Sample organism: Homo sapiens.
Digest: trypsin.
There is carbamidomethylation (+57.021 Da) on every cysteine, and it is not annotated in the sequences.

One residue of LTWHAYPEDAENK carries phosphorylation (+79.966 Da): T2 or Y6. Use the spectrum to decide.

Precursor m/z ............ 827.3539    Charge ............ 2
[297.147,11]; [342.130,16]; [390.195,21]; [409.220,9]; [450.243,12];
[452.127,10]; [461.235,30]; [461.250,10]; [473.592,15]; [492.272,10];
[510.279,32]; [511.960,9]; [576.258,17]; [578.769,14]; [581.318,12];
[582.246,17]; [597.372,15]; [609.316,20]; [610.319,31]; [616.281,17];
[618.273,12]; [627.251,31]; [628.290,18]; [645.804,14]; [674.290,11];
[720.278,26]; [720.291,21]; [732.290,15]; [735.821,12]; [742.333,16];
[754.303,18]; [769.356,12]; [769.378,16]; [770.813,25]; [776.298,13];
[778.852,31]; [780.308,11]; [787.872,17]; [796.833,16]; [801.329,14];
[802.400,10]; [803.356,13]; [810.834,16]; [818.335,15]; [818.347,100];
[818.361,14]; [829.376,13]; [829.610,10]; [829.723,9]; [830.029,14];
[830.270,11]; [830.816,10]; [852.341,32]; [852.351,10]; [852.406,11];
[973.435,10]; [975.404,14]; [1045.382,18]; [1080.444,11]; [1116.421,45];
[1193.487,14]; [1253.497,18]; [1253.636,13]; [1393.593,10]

Y6 is the site: LTWHAY[+79.9663]PEDAENK. Ion(s) y10++ at 627.251, y11++ at 720.291 and y9 at 1116.421: match for Y6, no match for T2.

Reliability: high
Interpreted peaks: 390.195 y3 +ENK | 461.235 y4 +A | 576.258 y5 +D | 1045.382 y8 +Y[+79.9663]PE | 1116.421 y9 +A | 1253.497 y10 +H | 627.251 y10++ | 720.291 y11++ +W | 770.813 y12++ +T | 609.316 b5 | 852.341 b6 +Y[+79.9663] | 1193.487 b9 +PED | 754.303 b12++ +AEN | 581.318 a5 | 818.347 p-H2O++ | 342.130 internal PED